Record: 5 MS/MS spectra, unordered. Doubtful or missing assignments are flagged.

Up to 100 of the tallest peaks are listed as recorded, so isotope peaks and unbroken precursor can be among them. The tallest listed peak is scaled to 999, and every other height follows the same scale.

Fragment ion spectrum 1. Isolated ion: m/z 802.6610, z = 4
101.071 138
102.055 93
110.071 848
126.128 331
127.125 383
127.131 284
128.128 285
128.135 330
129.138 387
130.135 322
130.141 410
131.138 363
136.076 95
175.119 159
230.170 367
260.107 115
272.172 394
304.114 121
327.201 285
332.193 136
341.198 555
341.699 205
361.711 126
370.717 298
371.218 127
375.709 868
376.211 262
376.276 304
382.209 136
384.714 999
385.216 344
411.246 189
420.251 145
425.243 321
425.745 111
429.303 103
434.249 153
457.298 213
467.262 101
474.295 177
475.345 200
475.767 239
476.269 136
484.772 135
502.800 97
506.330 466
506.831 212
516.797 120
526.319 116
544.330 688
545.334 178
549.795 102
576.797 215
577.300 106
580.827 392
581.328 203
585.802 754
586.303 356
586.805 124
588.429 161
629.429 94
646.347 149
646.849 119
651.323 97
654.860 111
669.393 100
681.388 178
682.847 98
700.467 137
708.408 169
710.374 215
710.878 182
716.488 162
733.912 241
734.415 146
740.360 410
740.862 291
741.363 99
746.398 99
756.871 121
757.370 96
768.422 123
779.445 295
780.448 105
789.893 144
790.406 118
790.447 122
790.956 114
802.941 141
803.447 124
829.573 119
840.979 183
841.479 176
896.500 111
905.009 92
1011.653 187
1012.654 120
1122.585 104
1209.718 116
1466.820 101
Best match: [+229.1629]-GGISHSVTSDMQTIEQES[+79.9663]PTLAK[+229.1629]PR - firm
Protein's organism: Rattus norvegicus
Residues the ladder does not order: G1-I3, S9-D10, Q12-S18, P19-L21
What each peak is:
384.714: b_6++
375.709: b_6-H2O++
110.071: imm H
585.802: b_10++
544.330: b_4+
341.198: b_5++
506.330: y_7++
130.141: reporter ion
272.172: y_2+
580.827: y_8-H2O++
129.138: reporter ion
127.125: reporter ion
230.170: cleaved tag
131.138: reporter ion
586.303: b_10++ 13C
385.216: b_6++ 13C
126.128: reporter ion
128.135: reporter ion
130.135: reporter ion
425.243: b_7-H2O++
128.128: reporter ion
127.131: reporter ion
376.211: b_6-H2O++ 13C
733.912: y_11-H3PO4++
475.767: b_8-H2O++
576.797: b_10-H2O++
457.298: b_3+
506.831: y_7++ 13C
341.699: b_5++ 13C
581.328: y_8-H2O++ 13C
1011.653: y_7+
840.979: y_13-H3PO4++
545.334: b_4+ 13C
681.388: b_5+
841.479: y_13-H3PO4++ 13C
175.119: y_1+
434.249: b_7++
734.415: y_11-H3PO4++ 13C
101.071: imm Q
700.467: y_4+
476.269: b_8-H2O++ 13C
332.193: b_5-H2O++
484.772: b_8++
586.805: b_10++ 13C2
768.422: b_6+
304.114: internal TSD
756.871: b_13-H2O++
1012.654: y_7+ 13C
526.319: b_4-H2O+
1209.718: y_9-H3PO4+
260.107: internal MQ
425.745: b_7-H2O++ 13C
577.300: b_10-H2O++ 13C
429.303: a_3+
1466.820: y_11-H3PO4+
669.393: y_10-H3PO4++
651.323: b_11++
757.370: b_13-H2O++ 13C
629.429: y_3+
102.055: imm E
905.009: y_14-H3PO4++

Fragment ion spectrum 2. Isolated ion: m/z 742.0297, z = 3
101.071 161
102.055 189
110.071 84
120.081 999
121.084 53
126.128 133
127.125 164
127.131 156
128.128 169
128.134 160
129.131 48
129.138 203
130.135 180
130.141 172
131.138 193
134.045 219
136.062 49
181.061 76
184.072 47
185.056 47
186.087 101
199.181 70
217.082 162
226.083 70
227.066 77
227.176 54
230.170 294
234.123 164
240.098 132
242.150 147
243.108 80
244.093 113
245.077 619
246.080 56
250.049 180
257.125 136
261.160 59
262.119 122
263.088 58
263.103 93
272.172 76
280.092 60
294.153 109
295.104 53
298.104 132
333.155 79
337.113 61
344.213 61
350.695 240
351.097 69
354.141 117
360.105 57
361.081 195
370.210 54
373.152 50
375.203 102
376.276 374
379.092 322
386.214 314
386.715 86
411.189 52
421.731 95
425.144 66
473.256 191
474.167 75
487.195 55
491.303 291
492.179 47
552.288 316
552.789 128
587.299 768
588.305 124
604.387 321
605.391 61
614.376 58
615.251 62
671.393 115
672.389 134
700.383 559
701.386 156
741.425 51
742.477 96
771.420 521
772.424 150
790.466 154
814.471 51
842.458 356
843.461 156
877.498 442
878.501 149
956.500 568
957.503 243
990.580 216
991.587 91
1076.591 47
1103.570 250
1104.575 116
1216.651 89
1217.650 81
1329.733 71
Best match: [+229.1629]-NENLAANFLLQQNFDED - firm
Protein's organism: Rattus norvegicus
Residues the ladder does not order: Q11-D15
What each peak is:
120.081: imm F
587.299: b_3+
245.077: y_2-H2O+
956.500: b_7+
700.383: b_4+
771.420: b_5+
842.458: b_6+
230.170: cleaved tag
1103.570: b_8+
957.503: b_7+ 13C
134.045: y_1+
129.138: reporter ion
131.138: reporter ion
473.256: b_2+
102.055: imm E
130.135: reporter ion
130.141: reporter ion
128.128: reporter ion
127.125: reporter ion
101.071: imm Q
128.134: reporter ion
701.386: b_4+ 13C
127.131: reporter ion
843.461: b_6+ 13C
772.424: b_5+ 13C
257.125: internal AAN
672.389: a_4+
126.128: reporter ion
588.305: b_3+ 13C
1104.575: b_8+ 13C
375.203: internal NFL
1216.651: b_9+
1217.650: b_9+ 13C
333.155: internal ANF
1329.733: b_10+
344.213: b_1+
263.088: y_2+
360.105: y_3-H2O+
246.080: y_2-H2O+ 13C
370.210: internal LQQ
121.084: imm F 13C
129.131: reporter ion

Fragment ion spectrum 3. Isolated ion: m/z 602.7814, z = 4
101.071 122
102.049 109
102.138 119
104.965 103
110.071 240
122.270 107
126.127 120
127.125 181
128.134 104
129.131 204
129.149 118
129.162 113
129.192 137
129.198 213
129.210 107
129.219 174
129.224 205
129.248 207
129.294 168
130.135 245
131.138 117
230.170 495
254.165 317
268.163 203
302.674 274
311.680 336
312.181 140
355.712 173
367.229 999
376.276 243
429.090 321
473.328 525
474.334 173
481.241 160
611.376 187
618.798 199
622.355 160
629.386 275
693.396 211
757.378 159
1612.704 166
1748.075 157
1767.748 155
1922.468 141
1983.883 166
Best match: [+229.1629]-HPASAQSS[+79.9663]PSSTPHSS[+79.9663]PK[+229.1629] - tentative or [+229.1629]-HPASAQS[+79.9663]SPSSTPHSS[+79.9663]PK[+229.1629] - speculative or [+229.1629]-HPASAQSS[+79.9663]PSSTPHS[+79.9663]SPK[+229.1629] - speculative or [+229.1629]-HPASAQSSPSST[+79.9663]PHSS[+79.9663]PK[+229.1629] - speculative
The peaks do not settle the modification site.
What each peak is for the first candidate:
367.229: b_1+
473.328: y_2+
230.170: cleaved tag
311.680: b_4++
629.386: y_4-H3PO4+
302.674: b_4-H2O++
130.135: reporter ion
376.276: y_1+
110.071: imm H
693.396: b_5+
129.131: reporter ion
268.163: b_3++
618.798: y_9++
127.125: reporter ion
474.334: y_2+ 13C
481.241: y_6++
622.355: b_4+
312.181: b_4++ 13C
101.071: imm Q
126.127: reporter ion
131.138: reporter ion
128.134: reporter ion

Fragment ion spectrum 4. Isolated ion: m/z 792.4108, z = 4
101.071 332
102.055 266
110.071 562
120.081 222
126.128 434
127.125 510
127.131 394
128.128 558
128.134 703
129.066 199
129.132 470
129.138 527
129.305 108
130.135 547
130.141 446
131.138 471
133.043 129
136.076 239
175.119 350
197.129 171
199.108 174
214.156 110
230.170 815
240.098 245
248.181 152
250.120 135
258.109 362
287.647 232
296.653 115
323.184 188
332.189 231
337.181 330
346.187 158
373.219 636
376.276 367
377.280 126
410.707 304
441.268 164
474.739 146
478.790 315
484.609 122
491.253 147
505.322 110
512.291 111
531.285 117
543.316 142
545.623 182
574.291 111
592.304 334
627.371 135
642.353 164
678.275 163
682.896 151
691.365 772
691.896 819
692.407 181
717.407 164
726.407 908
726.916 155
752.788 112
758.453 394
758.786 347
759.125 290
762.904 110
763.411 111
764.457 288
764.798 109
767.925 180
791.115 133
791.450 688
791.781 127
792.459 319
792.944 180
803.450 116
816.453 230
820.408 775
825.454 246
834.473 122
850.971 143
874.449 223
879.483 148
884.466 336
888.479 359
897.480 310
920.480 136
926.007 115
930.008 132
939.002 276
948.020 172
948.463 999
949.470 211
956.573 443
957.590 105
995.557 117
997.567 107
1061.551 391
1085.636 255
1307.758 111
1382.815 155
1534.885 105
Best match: [+229.1629]-NM[+15.9949]TVEQLLTGSPTS[+79.9663]PTVEPEK[+229.1629]PTR - good
Protein's organism: Rattus norvegicus
Residues the ladder does not order: N1-M2, T3-V4, L8-S11, P12-S14, P15-V17, P19-K21, P22-T23
What each peak is:
948.463: b_6+
726.407: y_11-H3PO4++
691.896: y_10++
230.170: cleaved tag
820.408: b_5+
691.365: b_4+
128.134: reporter ion
373.219: y_3+
128.128: reporter ion
130.135: reporter ion
129.138: reporter ion
127.125: reporter ion
131.138: reporter ion
129.132: reporter ion
130.141: reporter ion
956.573: y_6+
126.128: reporter ion
127.131: reporter ion
1061.551: b_7+
175.119: y_1+
884.466: b_6-CH4SO+
101.071: imm Q
478.790: y_6++
897.480: y_15-H3PO4++
102.055: imm E
825.454: y_13-H3PO4++
874.449: y_13++
949.470: b_6+ 13C
682.896: y_10-H2O++
491.253: b_2+
543.316: y_7++
627.371: b_4-CH4SO+
574.291: b_3-H2O+

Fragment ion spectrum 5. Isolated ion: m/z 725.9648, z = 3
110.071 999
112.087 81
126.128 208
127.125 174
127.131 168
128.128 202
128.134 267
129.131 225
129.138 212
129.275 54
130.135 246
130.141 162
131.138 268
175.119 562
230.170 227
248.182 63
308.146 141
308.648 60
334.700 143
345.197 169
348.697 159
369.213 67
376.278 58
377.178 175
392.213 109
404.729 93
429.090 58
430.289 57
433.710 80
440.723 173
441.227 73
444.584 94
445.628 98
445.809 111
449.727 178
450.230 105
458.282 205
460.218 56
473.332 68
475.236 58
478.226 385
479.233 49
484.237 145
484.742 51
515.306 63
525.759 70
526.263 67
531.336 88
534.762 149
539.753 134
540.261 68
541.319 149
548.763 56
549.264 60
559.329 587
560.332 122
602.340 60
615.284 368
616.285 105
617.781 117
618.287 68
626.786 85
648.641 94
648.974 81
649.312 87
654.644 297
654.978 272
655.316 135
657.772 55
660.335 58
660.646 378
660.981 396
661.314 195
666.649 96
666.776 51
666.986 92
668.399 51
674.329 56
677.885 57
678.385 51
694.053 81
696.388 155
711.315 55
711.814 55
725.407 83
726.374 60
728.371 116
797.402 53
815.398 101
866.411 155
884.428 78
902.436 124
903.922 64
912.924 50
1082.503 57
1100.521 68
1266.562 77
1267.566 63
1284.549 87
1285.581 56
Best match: [+229.1629]-DLTHSDS[+79.9663]ES[+79.9663]SLHTSDR - tentative or [+229.1629]-DLTHS[+79.9663]DSES[+79.9663]SLHTSDR - speculative or [+229.1629]-DLTHS[+79.9663]DS[+79.9663]ESSLHTSDR - speculative or [+229.1629]-DLTHSDS[+79.9663]ESS[+79.9663]LHTSDR - speculative
The peaks do not settle the modification site.
What each peak is for the first candidate:
110.071: imm H
559.329: b_3+
175.119: y_1+
478.226: y_4+
615.284: y_5+
131.138: reporter ion
128.134: reporter ion
130.135: reporter ion
230.170: cleaved tag
129.131: reporter ion
129.138: reporter ion
126.128: reporter ion
458.282: b_2+
128.128: reporter ion
449.727: b_6++
377.178: y_3+
127.125: reporter ion
440.723: b_6-H2O++
345.197: b_1+
127.131: reporter ion
130.141: reporter ion
348.697: b_4++
696.388: b_4+
541.319: b_3-H2O+
484.237: b_7-H3PO4++
308.146: y_5++
560.332: b_3+ 13C
728.371: y_6+
392.213: b_5++
616.285: y_5+ 13C
450.230: b_6++ 13C
815.398: y_7+
531.336: a_3+
112.087: imm R-NH3
884.428: y_8-H3PO4+
441.227: b_6-H2O++ 13C
549.264: b_8-H3PO4++ 13C
308.648: y_5++ 13C
430.289: a_2+
460.218: y_4-H2O+
548.763: b_8-H3PO4++
484.742: b_7-H3PO4++ 13C
479.233: y_4+ 13C

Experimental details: Species sampled: Rattus norvegicus. The study asks how glucose stimulation changes protein phosphorylation and kinase activity over time in insulin-secreting rat beta-cells. INS-1E cells were exposed to high glucose (16.7 mM) or kept at low glucose (2.5 mM) for 5, 30 and 60 min. Samples were TMT10plex-multiplexed, so each run holds several conditions, and both phospho-enriched and non-enriched fractions were analysed. Protease: trypsin. Tandem mass spectra were obtained on LTQ Orbitrap Elite.